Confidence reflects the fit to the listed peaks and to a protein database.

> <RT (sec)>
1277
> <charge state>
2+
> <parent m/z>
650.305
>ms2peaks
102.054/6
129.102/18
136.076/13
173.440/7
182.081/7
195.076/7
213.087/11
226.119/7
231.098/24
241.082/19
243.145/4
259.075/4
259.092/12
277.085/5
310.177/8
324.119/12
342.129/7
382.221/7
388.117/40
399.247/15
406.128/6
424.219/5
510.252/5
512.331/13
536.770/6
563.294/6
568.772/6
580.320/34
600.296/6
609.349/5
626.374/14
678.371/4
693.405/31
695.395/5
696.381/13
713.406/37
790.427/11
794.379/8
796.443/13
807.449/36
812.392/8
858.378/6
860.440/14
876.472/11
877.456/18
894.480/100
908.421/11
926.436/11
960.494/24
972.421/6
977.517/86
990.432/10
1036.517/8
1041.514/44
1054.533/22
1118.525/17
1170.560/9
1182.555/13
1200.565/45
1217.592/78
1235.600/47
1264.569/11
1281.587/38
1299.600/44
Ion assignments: 182.081 [y1+ +Y], 310.177 [y2+ +K], 424.219 [y3+ +N], 580.320 [y4+ +R], 693.405 [y5+ +L], 807.449 [y6+ +N], 894.480 [y7+ +S], 1041.514 [y8+ +M(+15.99)], 1170.560 [y9+ +E], 259.092 [b2+ +EE], 406.128 [b3+ +M(+15.99)], 990.432 [b8+], 1118.525 [b9+ +K], 563.294 [y4-NH3+], 790.427 [y6-NH3+], 876.472 [y7-H2O+], 877.456 [y7-NH3+], 977.517 [y8-CH4SO+], 241.082 [b2-H2O+], 342.129 [b3-CH4SO+], 388.117 [b3-H2O+], 812.392 [b7-CH4SO+], 858.378 [b7-H2O+], 926.436 [b8-CH4SO+], 972.421 [b8-H2O+], 1054.533 [b9-CH4SO+], 102.054 [a1+], 231.098 [a2+], 1299.600 [p+], 243.145 [internal-NK], 259.075 [internal-EM(+15.99)-H2O], 277.085 [internal-EM(+15.99)], 399.247 [internal-RNK], 512.331 [internal-LRNK], 136.076 [imm. Y]
Assignment: EEM(+15.99)SNLRNKY - 99%
Modified residues: oxidation on M3; Molecular formula: C53H86N16O20S; Calculated mass: 1298.5925 Da; Cleavages seen: 9 of 9; Protein: Desmoplakin (DSP, P15924); Organism: Homo sapiens

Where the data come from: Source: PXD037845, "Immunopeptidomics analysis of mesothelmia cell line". The sample analysed here came from Homo sapiens. The peptides went into the measurement without being digested by a protease. Instrument used: Orbitrap Fusion.